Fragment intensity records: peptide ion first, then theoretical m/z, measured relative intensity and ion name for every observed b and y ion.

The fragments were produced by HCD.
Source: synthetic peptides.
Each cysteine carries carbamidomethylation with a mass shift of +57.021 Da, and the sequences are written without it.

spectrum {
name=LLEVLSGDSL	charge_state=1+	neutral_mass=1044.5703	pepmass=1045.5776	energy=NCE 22
# peak_mz;norm. int.;assignment
227.175;0.030;b2
356.218;0.190;b3
455.286;0.730;b4
478.214;0.250;y5
568.370;1.000;b5
591.298;0.780;y6
655.403;0.600;b6
690.367;0.330;y7
712.424;0.180;b7
819.409;0.190;y8
827.451;0.950;b8
914.483;0.830;b9
932.494;0.040;y9
}

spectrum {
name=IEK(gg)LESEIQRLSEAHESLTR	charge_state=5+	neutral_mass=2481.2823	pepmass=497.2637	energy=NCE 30
# peak_mz;norm. int.;assignment
175.119;0.060;y1
243.134;0.290;b2
276.167;0.030;y2
299.682;0.010;b4++
371.696;0.210;y6++
389.251;0.060;y3
407.214;0.220;y7++
407.719;0.080;b6++
433.565;0.020;y11+++
476.283;0.290;y4
485.272;0.140;b3
513.946;0.300;y13+++
514.282;0.290;b12+++
556.960;0.170;y14+++
557.297;0.260;b13+++
571.794;0.020;y10++
580.976;0.020;b14+++
585.971;1.000;y15+++
592.812;0.050;b9++
598.356;0.060;b4
605.325;0.430;y5
628.985;0.510;y16+++
649.844;0.040;y11++
666.680;0.300;y17+++
713.873;0.100;y12++
727.398;0.040;b5
742.384;0.120;y6
770.416;0.140;y13++
770.920;0.090;b12++
813.421;0.040;y7
814.430;0.040;b6
834.937;0.070;y14++
835.441;0.030;b13++
878.453;0.150;y15++
942.974;0.070;y16++
943.473;0.130;b7
999.516;0.030;y17++
}

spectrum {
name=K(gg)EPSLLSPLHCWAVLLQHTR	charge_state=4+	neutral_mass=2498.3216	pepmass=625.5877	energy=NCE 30
# peak_mz;norm. int.;assignment
175.119;0.060;y1
207.116;0.040;y3++
271.146;0.020;y4++
276.167;0.100;y2
327.688;0.100;y5++
372.188;0.550;b2
384.230;0.160;y6++
391.724;0.020;b6++
413.226;0.310;y3
433.764;0.060;y7++
435.240;0.040;b7++
474.247;0.070;y11+++
540.308;0.020;b9++
541.284;0.560;y4
544.293;0.160;y13+++
545.277;0.050;b13+++
556.273;0.050;b4
562.322;0.030;y9++
573.303;0.100;y14+++
608.838;0.030;b10++
610.998;0.040;y15+++
642.338;0.110;y10++
648.693;0.020;y16+++
654.368;0.470;y5
669.357;0.220;b5
677.703;0.050;y17+++
688.853;0.020;b11++
710.054;1.000;y18+++
710.867;0.280;y11++
753.069;0.030;y19+++
767.452;0.360;y6
781.893;0.070;b12++
782.441;0.110;b6
815.935;0.510;y13++
817.411;0.340;b13++
859.451;0.590;y14++
866.521;0.120;y7
866.946;0.320;b14++
869.473;0.080;b7
915.993;0.240;y15++
923.488;0.160;b15++
937.558;0.110;y8
972.535;0.170;y16++
980.030;0.030;b16++
1016.051;0.230;y17++
1064.578;0.050;y18++
1079.609;0.030;b9
1123.637;0.060;y9
1283.668;0.040;y10
}

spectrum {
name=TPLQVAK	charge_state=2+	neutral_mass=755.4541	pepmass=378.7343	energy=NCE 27
# peak_mz;norm. int.;assignment
147.113;0.090;y1
199.108;0.070;b2
218.150;0.060;y2
279.684;0.010;y5++
312.192;0.020;b3
317.218;0.080;y3
328.211;1.000;y6++
440.250;0.040;b4
445.277;0.140;y4
539.319;0.020;b5
558.361;0.340;y5
655.414;0.220;y6
}

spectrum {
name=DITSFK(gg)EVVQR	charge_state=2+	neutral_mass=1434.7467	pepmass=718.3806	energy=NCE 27
# peak_mz;norm. int.;assignment
175.119;0.170;y1
229.118;0.310;b2
303.178;0.340;y2
330.166;0.180;b3
402.246;0.390;y3
417.198;0.040;b4
436.751;0.070;y6++
501.314;0.170;y4
510.285;0.230;y7++
553.801;0.420;y8++
564.266;0.040;b5
604.325;1.000;y9++
630.357;0.480;y5
660.867;0.190;y10++
806.404;0.150;b6
872.495;0.590;y6
1019.563;0.330;y7
1034.515;0.130;b8
1106.595;0.530;y8
1133.584;0.140;b9
1207.643;0.340;y9
}

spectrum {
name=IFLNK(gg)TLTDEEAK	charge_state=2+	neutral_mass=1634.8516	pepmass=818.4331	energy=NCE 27
# peak_mz;norm. int.;assignment
147.113;0.150;y1
218.150;0.200;y2
261.160;0.730;b2
347.193;0.080;y3
374.244;0.120;b3
476.235;0.140;y4
574.793;0.090;y9++
591.262;0.250;y5
631.815;0.390;y10++
688.357;0.870;y11++
692.310;0.340;y6
730.425;0.170;b5
761.891;0.560;y12++
805.394;0.360;y7
831.472;0.090;b6
906.441;1.000;y8
944.556;0.090;b7
1148.579;0.380;y9
1262.622;0.610;y10
1289.674;0.050;b10
1375.706;0.330;y11
1522.775;0.050;y12
}

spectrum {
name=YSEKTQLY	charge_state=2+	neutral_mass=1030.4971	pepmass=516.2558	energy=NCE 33
# peak_mz;norm. int.;assignment
182.081;1.000;y1
251.103;0.250;b2
295.165;0.220;y2
369.177;0.070;b6++
380.145;0.060;b3
423.224;0.040;y3
425.719;0.030;b7++
508.240;0.100;b4
524.271;0.050;y4
609.288;0.120;b5
652.366;0.160;y5
737.346;0.370;b6
781.409;0.180;y6
850.430;0.170;b7
868.441;0.290;y7
}

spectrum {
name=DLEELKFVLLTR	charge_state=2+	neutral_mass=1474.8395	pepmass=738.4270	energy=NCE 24
# peak_mz;norm. int.;assignment
175.119;0.360;y1
229.118;0.130;b2
276.167;0.170;y2
358.161;0.350;b3
389.251;0.120;y3
487.203;0.450;b4
502.335;0.140;y4
559.850;0.140;y9++
600.288;0.320;b5
601.403;0.310;y5
624.372;0.430;y10++
680.914;0.610;y11++
748.472;1.000;y6
875.451;0.150;b7
876.567;0.630;y7
989.651;0.420;y8
1087.603;0.100;b9
1118.693;0.130;y9
}

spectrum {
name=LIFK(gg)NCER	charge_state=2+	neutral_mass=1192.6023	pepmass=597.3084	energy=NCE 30
# peak_mz;norm. int.;assignment
175.119;0.070;y1
227.175;0.210;b2
304.162;0.020;y2
374.244;0.010;b3
410.690;0.050;y5++
464.192;0.070;y3
484.224;0.520;y6++
540.766;0.120;y7++
578.235;0.350;y4
616.382;0.020;b4
820.373;0.320;y5
967.441;1.000;y6
1080.526;0.060;y7
}

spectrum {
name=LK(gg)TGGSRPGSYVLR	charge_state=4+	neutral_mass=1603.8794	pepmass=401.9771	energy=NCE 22
# peak_mz;norm. int.;assignment
175.119;0.060;y1
178.618;0.040;b2++
194.139;0.040;y3++
229.142;0.010;b3++
257.653;0.010;b4++
275.671;0.030;y4++
288.203;0.450;y2
356.229;0.150;b2
383.544;0.010;y11+++
387.271;0.370;y3
396.224;0.020;y7++
417.226;0.290;y12+++
456.257;0.010;b8++
457.277;0.020;b3
474.275;0.020;y8++
484.767;0.050;b9++
497.939;0.270;y13+++
517.791;0.080;y9++
528.283;0.310;b10++
546.301;0.480;y10++
550.335;0.050;y4
574.812;1.000;y11++
609.815;0.260;b11++
625.336;0.700;y12++
659.349;0.010;b12++
791.441;0.020;y7
}